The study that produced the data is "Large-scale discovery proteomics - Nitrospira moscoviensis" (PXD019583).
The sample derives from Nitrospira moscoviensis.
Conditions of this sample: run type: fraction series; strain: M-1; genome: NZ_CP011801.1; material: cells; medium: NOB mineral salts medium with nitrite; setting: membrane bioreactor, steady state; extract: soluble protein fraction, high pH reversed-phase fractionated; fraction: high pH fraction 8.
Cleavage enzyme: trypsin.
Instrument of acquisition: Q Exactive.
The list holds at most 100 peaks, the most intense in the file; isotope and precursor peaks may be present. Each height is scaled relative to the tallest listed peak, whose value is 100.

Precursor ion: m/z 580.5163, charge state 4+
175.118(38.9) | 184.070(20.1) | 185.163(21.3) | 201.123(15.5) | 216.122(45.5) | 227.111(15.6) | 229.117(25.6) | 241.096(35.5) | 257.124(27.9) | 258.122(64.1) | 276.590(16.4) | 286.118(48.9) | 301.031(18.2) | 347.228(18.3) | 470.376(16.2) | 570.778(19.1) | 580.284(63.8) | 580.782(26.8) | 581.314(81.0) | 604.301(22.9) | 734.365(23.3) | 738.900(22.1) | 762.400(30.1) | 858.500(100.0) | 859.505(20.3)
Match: IDC[+57.0215]C[+57.0215]M[+15.9949]FIGVHC[+57.0215]HQANLSLK
How sure: 0.60
Alternatives: none of these, 0.40
Peak assignments: y3 347.228, y10++ 604.301, y13++ 738.900, b2 229.117, a2 201.123